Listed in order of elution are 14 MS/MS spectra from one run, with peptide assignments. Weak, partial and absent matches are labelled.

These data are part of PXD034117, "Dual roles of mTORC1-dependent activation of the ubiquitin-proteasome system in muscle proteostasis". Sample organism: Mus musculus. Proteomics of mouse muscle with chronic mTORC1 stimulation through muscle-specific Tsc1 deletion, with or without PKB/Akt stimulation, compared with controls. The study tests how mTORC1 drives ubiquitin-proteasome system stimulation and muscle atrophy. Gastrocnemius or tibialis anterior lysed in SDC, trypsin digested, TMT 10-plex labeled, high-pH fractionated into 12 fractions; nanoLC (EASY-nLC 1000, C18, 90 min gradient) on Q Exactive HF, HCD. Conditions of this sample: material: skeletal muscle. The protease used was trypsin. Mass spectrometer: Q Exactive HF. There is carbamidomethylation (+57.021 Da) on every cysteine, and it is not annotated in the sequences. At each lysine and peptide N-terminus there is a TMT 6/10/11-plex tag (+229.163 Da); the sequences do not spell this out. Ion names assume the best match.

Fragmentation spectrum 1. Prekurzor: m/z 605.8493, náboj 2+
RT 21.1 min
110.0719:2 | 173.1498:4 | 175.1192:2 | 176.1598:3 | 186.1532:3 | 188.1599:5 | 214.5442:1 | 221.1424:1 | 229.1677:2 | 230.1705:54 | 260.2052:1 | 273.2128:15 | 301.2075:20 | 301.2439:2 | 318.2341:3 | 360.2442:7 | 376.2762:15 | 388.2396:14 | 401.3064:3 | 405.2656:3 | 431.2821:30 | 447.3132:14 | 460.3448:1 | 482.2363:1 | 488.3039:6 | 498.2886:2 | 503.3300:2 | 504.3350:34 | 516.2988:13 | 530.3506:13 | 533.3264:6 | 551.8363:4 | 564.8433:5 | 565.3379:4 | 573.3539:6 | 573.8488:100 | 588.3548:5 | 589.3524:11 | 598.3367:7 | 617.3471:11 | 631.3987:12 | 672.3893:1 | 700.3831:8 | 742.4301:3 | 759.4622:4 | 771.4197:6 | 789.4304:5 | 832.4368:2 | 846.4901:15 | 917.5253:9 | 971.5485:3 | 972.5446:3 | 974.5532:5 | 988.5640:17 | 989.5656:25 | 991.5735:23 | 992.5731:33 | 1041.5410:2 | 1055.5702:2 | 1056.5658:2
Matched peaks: precursor-64^2 (573.8488), cleaved tag (230.1705), b1 (301.2075), y1 (376.2762), y6-64 (846.4901), a1 (273.2128), b2 (388.2396), y2 (447.3132), b3 (516.2988), y3-64 (530.3506), y4-64 (631.3987), b4 (617.3471), a4 (589.3524), b5-64 (700.3831), a2 (360.2442), b6-64 (771.4197), a3 (488.3039), y5-64 (759.4622), b3-18 (498.2886)
Top hit: ASQTM[Oxidation]AK (confidence 99%)
PTMs: oxidation on M5; Share of listed intensity explained: 55%; Bonds covered: 6 of 6

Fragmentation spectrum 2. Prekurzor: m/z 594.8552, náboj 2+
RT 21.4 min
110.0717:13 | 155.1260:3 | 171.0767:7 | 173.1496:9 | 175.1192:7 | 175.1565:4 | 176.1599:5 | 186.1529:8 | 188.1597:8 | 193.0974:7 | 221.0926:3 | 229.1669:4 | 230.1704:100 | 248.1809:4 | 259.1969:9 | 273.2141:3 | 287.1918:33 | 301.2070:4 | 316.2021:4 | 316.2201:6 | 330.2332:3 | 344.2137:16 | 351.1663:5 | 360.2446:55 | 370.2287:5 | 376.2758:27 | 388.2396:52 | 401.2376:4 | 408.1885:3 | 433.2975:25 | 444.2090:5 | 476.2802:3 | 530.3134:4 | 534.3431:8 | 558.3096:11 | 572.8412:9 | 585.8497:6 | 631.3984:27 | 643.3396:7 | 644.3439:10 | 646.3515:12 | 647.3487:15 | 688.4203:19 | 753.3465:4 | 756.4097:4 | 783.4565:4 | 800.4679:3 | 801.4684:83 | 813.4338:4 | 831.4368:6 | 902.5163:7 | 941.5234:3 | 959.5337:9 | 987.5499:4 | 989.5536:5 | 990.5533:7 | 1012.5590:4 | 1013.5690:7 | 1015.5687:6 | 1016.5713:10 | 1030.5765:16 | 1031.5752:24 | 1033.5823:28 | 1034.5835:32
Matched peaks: cleaved tag (230.1704), y6 (801.4684), a2 (360.2446), b2 (388.2396), b1 (287.1918), y1 (376.2758), y2 (433.2975), a1 (259.1969), y7 (902.5163), precursor-18^2 (585.8497), b2-18 (370.2287), b6 (756.4097), b7 (813.4338), y6^2 (401.2376), y6-18 (783.4565)
Top hit: GTVDGPGK (confidence 75%)

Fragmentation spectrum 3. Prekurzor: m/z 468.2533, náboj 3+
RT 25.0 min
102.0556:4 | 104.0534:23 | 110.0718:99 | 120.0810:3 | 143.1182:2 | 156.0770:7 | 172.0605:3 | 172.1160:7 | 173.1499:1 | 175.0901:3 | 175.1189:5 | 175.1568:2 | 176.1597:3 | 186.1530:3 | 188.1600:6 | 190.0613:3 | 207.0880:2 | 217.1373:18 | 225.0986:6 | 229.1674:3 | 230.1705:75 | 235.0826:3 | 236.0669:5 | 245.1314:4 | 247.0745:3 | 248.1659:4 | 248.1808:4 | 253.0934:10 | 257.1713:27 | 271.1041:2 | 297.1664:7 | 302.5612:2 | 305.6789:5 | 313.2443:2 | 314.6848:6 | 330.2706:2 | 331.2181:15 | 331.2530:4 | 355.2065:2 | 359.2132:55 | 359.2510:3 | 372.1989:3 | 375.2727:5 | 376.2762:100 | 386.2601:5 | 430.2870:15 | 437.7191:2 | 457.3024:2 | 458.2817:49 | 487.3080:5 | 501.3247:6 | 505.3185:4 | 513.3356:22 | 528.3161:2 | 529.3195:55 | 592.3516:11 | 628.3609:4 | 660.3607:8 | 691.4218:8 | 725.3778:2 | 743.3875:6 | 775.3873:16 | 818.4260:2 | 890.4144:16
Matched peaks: y1 (376.2762), imm H (110.0718), cleaved tag (230.1705), b3 (529.3195), b1 (359.2132), b2 (458.2817), y2^2 (257.1713), imm M (104.0534), y2 (513.3356), b6 (890.4144), b5 (775.3873), a2 (430.2870), a1 (331.2181), DH internal (253.0934), b4 (660.3607), y3^2 (314.6848), a3 (501.3247), DH-28 internal (225.0986), y4 (743.3875), y3-18^2 (305.6789), y3 (628.3609), imm E (102.0556), y1-17 (359.2510), y4^2 (372.1989), MD internal (247.0745), y5^2 (437.7191), y4-18 (725.3778)
Top hit: EVAMDDHK (confidence 99%)
PTMs: only the fixed ones; Share of listed intensity explained: 80%; Bonds covered: 7 of 7

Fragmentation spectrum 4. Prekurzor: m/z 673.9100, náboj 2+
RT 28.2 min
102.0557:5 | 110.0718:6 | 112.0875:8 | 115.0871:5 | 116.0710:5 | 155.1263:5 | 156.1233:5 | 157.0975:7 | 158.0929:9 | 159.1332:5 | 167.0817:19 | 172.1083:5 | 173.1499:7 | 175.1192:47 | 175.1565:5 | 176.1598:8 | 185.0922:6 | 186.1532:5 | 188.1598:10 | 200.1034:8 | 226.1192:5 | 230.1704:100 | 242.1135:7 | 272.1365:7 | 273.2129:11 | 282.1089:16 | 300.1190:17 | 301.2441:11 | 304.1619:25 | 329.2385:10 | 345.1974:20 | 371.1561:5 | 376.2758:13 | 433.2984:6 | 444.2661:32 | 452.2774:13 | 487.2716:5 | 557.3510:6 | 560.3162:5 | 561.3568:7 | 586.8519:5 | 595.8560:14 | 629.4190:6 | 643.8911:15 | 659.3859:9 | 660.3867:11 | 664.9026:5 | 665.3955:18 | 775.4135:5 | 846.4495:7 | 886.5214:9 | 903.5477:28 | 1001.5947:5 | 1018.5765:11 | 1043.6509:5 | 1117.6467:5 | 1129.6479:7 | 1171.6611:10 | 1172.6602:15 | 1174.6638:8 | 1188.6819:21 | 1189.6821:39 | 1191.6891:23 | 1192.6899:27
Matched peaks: cleaved tag (230.1704), y1 (175.1192), b2 (444.2661), y5 (903.5477), y2 (304.1619), precursor-17^2 (665.3955), y5^2 (452.2774), a1 (301.2441), y6 (1018.5765), b1 (329.2385), y5-17 (886.5214), y1-17 (158.0929), imm R-17 (112.0875), b3 (557.3510), precursor-18^2 (664.9026), b5 (1043.6509), b6^2 (586.8519), imm E (102.0557)
Top hit: VDLKEER (confidence 99%)
PTMs: only the fixed ones; Share of listed intensity explained: 43%; Bonds covered: 5 of 6

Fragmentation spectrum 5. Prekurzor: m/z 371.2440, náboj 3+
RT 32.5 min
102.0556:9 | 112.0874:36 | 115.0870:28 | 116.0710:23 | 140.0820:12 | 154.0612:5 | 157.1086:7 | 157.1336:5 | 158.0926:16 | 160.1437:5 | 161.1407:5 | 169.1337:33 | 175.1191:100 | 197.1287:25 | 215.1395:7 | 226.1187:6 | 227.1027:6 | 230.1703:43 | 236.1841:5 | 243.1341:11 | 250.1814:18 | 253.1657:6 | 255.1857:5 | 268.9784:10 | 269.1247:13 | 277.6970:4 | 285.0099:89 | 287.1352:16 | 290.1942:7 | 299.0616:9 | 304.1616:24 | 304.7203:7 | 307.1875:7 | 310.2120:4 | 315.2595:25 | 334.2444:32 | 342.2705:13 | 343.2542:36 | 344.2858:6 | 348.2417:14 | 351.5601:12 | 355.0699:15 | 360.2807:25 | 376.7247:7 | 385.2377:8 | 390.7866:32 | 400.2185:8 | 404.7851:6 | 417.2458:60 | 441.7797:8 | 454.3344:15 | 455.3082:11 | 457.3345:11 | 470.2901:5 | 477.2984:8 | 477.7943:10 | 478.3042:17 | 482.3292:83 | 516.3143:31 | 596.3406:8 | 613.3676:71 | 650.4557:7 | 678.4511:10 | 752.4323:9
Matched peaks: y1 (175.1191), b2-17 (482.3292), y5 (613.3676), y3 (417.2458), cleaved tag (230.1703), imm R-17 (112.0874), b1 (343.2542), PV-28 internal (169.1337), y4 (516.3143), PV internal (197.1287), a1 (315.2595), y2 (304.1616), b2^2 (250.1814), y1-17 (158.0926), y2-17 (287.1352), b4^2 (348.2417), IE internal (243.1341), b4-17 (678.4511), imm E (102.0556), y3-17 (400.2185), y6^2 (385.2377), y5-17 (596.3406), IE-28 internal (215.1395), y1-18 (157.1086), b3-17^2 (290.1942), y5^2 (307.1875), y6-17^2 (376.7247), b5^2 (404.7851), PVI internal (310.2120)
Top hit: IRPVIER (confidence 99%)
PTMs: only the fixed ones; Share of listed intensity explained: 60%; Bonds covered: 6 of 6

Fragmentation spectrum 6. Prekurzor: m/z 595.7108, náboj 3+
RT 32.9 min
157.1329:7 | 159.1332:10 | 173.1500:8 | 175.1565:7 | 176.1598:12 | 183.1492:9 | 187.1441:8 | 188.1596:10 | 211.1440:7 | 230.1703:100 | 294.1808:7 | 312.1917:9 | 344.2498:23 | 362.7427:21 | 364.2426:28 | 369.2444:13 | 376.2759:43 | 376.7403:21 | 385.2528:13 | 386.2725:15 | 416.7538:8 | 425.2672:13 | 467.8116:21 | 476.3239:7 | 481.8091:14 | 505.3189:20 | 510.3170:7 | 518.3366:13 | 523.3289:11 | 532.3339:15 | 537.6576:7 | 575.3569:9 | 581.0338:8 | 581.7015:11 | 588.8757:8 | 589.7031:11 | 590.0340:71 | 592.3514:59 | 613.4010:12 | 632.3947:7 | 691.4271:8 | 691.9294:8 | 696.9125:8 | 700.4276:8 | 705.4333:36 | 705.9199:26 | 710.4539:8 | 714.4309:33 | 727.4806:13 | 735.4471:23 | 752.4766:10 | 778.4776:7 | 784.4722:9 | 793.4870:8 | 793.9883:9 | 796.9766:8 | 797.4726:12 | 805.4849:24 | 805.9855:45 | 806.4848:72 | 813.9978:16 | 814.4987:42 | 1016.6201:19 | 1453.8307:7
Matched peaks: cleaved tag (230.1703), y5 (806.4848), precursor-17^3 (590.0340), y3 (592.3514), y1 (376.2759), y4 (705.4333), b4-17^2 (376.7403), y2 (505.3189), y7 (1016.6201), b7-17^2 (532.3339), b1 (386.2725), b6-17^2 (481.8091), b5-17^2 (425.2672), b4^2 (385.2528), b3 (613.4010), precursor-18^3 (589.7031), b4-17 (752.4766), PL-28 internal (183.1492), PLT internal (312.1917), y10^2 (700.4276), y10-18^2 isotope (691.9294), b10-17^2 (696.9125), y10-18^2 (691.4271), b8-17^2 (588.8757), b9-17^2 (632.3947), PLT-18 internal (294.1808), PL internal (211.1440)
Top hit: RLNRPLTLSEK (confidence 99%)
PTMs: only the fixed ones; Share of listed intensity explained: 54%; Bonds covered: 8 of 10

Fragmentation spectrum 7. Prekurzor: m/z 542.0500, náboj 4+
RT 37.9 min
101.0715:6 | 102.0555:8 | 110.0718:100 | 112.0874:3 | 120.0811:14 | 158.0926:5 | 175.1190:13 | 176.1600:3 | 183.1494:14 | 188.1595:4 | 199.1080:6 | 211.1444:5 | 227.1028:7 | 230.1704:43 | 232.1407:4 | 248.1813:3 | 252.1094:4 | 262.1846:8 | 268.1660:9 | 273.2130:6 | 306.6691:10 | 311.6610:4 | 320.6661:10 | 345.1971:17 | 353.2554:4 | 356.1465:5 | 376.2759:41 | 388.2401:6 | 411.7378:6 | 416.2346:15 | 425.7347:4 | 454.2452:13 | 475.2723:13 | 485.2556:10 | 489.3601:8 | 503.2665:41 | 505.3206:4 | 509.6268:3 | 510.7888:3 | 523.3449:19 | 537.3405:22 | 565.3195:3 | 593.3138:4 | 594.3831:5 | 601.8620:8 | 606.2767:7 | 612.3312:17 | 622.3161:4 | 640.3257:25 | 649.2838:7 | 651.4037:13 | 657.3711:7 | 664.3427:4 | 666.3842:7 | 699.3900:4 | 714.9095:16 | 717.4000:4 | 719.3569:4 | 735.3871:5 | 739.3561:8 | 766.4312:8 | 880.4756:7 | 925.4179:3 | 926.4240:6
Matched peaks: imm H (110.0718), cleaved tag (230.1704), b3 (503.2665), y1 (376.2759), b4 (640.3257), y2 (523.3449), a4 (612.3312), b1 (345.1971), b2 (416.2346), PL-28 internal (183.1494), imm F (120.0811), y4 (651.4037), b7^2 (454.2452), a3 (475.2723), b3-18 (485.2556), b4^2 (320.6661), PLG internal (268.1660), y5 (766.4312), y6 (880.4756), a2 (388.2401), imm Q (101.0715), PL internal (211.1444), y3 (594.3831), b4-18 (622.3161), b6^2 (425.7347), HN internal (252.1094), b4-18^2 (311.6610), b8^2 (510.7888)
Top hit: DASHPLGLQHNDGAFK (confidence 90%)
PTMs: only the fixed ones; Share of listed intensity explained: 67%; Bonds covered: 13 of 15

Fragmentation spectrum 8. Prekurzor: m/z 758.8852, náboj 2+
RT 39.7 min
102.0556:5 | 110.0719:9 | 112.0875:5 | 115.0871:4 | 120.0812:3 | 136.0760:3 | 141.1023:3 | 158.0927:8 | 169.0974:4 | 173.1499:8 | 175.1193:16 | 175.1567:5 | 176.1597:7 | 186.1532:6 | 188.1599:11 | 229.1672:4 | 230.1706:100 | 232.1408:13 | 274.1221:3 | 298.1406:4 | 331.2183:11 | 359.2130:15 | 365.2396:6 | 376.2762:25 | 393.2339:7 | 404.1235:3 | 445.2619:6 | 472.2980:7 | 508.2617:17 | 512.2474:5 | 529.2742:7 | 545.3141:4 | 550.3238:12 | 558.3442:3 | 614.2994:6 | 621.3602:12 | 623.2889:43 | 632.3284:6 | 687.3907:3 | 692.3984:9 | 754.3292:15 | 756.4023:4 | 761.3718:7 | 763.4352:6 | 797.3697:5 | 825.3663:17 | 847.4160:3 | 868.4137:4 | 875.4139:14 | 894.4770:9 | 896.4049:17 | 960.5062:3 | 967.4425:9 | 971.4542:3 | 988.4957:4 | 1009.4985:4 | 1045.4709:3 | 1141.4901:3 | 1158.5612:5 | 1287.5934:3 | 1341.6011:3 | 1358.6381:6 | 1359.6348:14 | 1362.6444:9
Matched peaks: cleaved tag (230.1706), y1 (175.1193), b1 (359.2130), b5 (875.4139), y2 (232.1408), a1 (331.2183), y1-17 (158.0927), b4 (761.3718), y5 (529.2742), b2 (472.2980), b3 (632.3284), imm E (102.0556), imm R-17 (112.0875), y10 (1158.5612), y5-17 (512.2474), b6 (988.4957), y7 (756.4023), y8-17 (868.4137), PAE internal (298.1406), CEN internal (404.1235), a6 (960.5062), y9 (1045.4709), a5 (847.4160)
Top hit: ELCENLPAEGR (confidence 99%)
PTMs: only the fixed ones; Share of listed intensity explained: 42%; Bonds covered: 8 of 10

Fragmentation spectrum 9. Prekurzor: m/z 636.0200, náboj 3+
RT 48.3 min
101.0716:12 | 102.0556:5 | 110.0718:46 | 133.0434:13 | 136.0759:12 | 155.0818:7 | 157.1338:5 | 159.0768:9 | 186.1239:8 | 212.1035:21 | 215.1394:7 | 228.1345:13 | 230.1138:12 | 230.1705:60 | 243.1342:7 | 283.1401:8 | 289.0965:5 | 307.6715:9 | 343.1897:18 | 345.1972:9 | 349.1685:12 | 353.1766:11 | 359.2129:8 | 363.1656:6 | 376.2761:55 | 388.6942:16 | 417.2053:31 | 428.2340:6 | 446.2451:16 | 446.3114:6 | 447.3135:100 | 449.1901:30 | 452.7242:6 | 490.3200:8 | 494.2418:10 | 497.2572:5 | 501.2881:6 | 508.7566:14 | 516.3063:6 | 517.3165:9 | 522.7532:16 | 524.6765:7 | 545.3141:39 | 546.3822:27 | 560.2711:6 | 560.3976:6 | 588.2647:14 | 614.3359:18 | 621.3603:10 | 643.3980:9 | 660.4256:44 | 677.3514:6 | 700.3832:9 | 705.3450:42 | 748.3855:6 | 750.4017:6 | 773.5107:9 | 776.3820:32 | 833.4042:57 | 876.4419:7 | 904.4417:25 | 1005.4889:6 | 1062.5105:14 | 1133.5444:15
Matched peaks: y2 (447.3135), cleaved tag (230.1705), b6 (833.4042), y1 (376.2761), y4 (660.4256), b4 (705.3450), b3 (545.3141), b5 (776.3820), y3 (546.3822), b7 (904.4417), GAT-18 internal (212.1035), b2 (446.2451), b10 (1133.5444), b9 (1062.5105), IN internal (228.1345), imm C(cam) (133.0434), GAT internal (230.1138), y5 (773.5107), a3 (517.3165), y4-17 (643.3980), TG internal (159.0768), b1 (345.1972), a7 (876.4419), a4 (677.3514), b8 (1005.4889), b2-18 (428.2340), a5 (748.3855), CAG internal (289.0965)
Top hit: DTVCAGATGAINVAK (confidence 99%)
PTMs: only the fixed ones; Share of listed intensity explained: 62%; Bonds covered: 14 of 14

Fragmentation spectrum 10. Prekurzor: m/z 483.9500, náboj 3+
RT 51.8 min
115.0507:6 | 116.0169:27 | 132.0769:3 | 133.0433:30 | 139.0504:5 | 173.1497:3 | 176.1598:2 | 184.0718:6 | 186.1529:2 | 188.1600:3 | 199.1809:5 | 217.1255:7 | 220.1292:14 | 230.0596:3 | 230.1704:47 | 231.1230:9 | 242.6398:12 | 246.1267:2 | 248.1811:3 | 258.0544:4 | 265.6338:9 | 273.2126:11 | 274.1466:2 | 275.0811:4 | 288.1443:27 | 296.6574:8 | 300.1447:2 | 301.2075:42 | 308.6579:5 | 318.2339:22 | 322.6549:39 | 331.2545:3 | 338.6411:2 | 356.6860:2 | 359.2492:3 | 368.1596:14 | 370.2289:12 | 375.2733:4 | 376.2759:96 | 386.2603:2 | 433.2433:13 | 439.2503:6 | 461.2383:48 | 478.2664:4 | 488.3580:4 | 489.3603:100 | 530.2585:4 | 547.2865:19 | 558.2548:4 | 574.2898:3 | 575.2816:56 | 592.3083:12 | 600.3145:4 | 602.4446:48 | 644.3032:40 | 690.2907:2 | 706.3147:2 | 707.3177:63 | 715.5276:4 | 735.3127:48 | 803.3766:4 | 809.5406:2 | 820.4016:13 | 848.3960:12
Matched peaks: y2 (489.3603), y1 (376.2759), a4 (707.3177), b3 (575.2816), b4 (735.3127), y3 (602.4446), b2 (461.2383), cleaved tag (230.1704), b1 (301.2075), imm C(cam) (133.0433), a3 (547.2865), a2 (433.2433), a5 (820.4016), b5 (848.3960), a1 (273.2126), CN internal (275.0811), y4 (715.5276), b3-17 (558.2548), y1-17 (359.2492)
Top hit: ACNCLLLK (confidence 99%)
PTMs: only the fixed ones; Share of listed intensity explained: 65%; Bonds covered: 7 of 7

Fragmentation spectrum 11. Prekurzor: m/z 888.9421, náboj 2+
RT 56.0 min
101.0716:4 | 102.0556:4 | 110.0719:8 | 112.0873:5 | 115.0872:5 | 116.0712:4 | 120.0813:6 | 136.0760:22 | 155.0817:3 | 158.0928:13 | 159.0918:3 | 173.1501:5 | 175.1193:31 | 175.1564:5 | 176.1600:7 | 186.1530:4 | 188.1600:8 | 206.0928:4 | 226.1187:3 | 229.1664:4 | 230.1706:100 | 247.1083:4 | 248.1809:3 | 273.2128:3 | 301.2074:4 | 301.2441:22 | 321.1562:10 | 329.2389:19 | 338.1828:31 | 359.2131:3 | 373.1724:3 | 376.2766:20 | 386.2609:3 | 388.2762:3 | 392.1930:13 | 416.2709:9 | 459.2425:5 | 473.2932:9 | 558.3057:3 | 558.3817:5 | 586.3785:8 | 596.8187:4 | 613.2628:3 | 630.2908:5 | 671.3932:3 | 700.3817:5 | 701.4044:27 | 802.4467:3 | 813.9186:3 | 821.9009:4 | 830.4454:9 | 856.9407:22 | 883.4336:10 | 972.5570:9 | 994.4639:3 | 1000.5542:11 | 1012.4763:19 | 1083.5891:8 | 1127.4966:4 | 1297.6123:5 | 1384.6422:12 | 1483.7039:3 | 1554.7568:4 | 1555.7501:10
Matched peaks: cleaved tag (230.1706), y2 (338.1828), y1 (175.1193), b5 (701.4044), precursor-64^2 (856.9407), a1 (301.2441), imm Y (136.0760), y8-64 (1012.4763), b1 (329.2389), y1-17 (158.0928), y12-64 (1384.6422), b8 (1000.5542), y2-17 (321.1562), y7-64 (883.4336), b6 (830.4454), a8 (972.5570), b2 (416.2709), b3 (473.2932), b4 (586.3785), b9-64 (1083.5891), a4 (558.3817), y4 (630.2908), imm R-17 (112.0873), y11-64 (1297.6123), imm E (102.0556), y9-64 (1127.4966), y4-17 (613.2628), a2 (388.2762), SGLD internal (373.1724), a6 (802.4467)
Top hit: VSGLDEGLM[Oxidation]YEYR (confidence 99%)
PTMs: oxidation on M9; Share of listed intensity explained: 72%; Bonds covered: 10 of 12

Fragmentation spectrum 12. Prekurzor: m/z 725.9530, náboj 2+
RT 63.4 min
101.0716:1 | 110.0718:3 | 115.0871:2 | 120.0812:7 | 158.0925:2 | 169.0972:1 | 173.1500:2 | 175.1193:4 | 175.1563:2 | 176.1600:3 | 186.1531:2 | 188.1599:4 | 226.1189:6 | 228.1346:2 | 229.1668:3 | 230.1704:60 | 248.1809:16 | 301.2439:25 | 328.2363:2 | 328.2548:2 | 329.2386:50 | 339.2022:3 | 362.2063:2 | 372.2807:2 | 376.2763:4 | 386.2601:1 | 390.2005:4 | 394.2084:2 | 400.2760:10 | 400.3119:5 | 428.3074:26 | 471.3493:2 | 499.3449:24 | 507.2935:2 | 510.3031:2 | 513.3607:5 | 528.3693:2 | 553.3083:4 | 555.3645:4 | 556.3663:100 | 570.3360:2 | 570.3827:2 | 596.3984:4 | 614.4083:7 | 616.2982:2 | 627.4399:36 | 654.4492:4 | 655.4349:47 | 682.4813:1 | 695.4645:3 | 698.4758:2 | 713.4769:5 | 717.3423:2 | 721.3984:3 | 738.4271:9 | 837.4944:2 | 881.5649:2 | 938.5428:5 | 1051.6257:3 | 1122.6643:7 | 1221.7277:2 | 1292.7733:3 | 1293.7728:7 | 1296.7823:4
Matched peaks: cleaved tag (230.1704), b1 (329.2386), a1 (301.2439), b2 (400.2760), y7 (738.4271), y11 (1122.6643), b4 (614.4083), b5 (713.4769), y9 (938.5428), b3 (513.3607), y5-17 (553.3083), y1 (175.1193), b4-18 (596.3984), b5-18 (695.4645), y7-17 (721.3984), y10 (1051.6257), PQL internal (339.2022), y5 (570.3360), y8 (837.4944), b7 (881.5649), a2 (372.2807), y1-17 (158.0925), PAPQL internal (507.2935), PAPQ internal (394.2084), imm Q (101.0716)
Top hit: VAITVPAPQLGR (confidence 99%)
PTMs: only the fixed ones; Share of listed intensity explained: 39%; Bonds covered: 7 of 11

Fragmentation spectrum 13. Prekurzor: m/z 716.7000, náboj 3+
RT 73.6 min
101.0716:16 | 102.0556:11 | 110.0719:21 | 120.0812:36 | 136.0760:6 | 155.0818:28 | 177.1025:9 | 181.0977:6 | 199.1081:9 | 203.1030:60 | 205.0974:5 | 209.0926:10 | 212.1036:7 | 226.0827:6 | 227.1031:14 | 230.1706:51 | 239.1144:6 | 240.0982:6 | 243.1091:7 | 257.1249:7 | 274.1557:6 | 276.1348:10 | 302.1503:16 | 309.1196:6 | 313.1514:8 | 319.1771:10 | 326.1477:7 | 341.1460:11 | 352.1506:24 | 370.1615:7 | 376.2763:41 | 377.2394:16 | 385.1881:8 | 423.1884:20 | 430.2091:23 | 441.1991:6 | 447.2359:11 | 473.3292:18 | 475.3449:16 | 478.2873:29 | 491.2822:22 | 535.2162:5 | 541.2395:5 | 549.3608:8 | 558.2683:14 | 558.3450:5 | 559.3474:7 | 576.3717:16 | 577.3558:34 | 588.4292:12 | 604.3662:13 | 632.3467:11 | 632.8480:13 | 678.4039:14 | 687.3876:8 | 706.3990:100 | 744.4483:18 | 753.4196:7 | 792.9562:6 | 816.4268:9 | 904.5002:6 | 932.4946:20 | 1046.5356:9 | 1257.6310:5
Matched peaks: b4 (706.3990), y2 (203.1030), cleaved tag (230.1706), imm F (120.0812), b3 (577.3558), b2 (478.2873), PGFQ internal (430.2091), b6 (932.4946), imm Q (101.0716), b1 (377.2394), PGF internal (302.1503), a4 (678.4039), PGFQQ internal (558.2683), PEN internal (341.1460), imm E (102.0556), b7 (1046.5356), a3 (549.3608), y3-18 (313.1514), b3-18 (559.3474), a6 (904.5002), b9-18 (1257.6310)
Top hit: FTVEPENQTIPGFQQPS (confidence 90%)
PTMs: only the fixed ones; Share of listed intensity explained: 50%; Bonds covered: 7 of 16
Further peaks fit a co-eluting peptide: NLTEEM[Oxidation]AGLDEIIVK [z=3] - y1 (376.2763), y2 (475.3449), b3 (558.3450), y3 (588.4292), b4 (687.3876), b5 (816.4268)

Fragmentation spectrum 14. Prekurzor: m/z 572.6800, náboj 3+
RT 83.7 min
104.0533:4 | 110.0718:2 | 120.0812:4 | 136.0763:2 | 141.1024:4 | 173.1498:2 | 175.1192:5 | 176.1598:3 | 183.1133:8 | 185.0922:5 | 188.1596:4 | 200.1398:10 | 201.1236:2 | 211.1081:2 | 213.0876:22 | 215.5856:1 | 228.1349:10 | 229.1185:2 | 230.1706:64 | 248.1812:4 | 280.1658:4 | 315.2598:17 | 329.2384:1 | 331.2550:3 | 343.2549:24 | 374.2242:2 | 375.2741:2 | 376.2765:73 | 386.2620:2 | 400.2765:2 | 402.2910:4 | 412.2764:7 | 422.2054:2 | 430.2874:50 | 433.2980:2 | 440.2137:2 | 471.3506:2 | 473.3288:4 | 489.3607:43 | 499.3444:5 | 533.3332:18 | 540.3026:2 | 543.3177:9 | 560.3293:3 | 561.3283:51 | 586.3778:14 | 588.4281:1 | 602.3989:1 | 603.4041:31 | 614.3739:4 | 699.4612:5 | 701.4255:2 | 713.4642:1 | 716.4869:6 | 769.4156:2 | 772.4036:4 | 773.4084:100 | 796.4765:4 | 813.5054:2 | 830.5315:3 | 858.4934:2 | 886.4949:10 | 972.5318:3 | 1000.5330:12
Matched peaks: b5 (773.4084), y1 (376.2765), cleaved tag (230.1706), b3 (561.3283), b2 (430.2874), y2 (489.3607), y3 (603.4041), b1 (343.2549), PD internal (213.0876), a3 (533.3332), a1 (315.2598), y3-17 (586.3778), b7 (1000.5330), LN-28 internal (200.1398), LN internal (228.1349), b6 (886.4949), b3-18 (543.3177), b2-18 (412.2764), y4 (716.4869), PD-28 internal (185.0922), y4-17 (699.4612), a2 (402.2910), imm M (104.0533), y5 (830.5315), a6 (858.4934), PDLN internal (440.2137), DL-28 internal (201.1236), DL internal (229.1185), y5-17 (813.5054), y2-18 (471.3506)
Top hit: ISMPDLNLNLK (confidence 99%)
PTMs: only the fixed ones; Share of listed intensity explained: 86%; Bonds covered: 9 of 10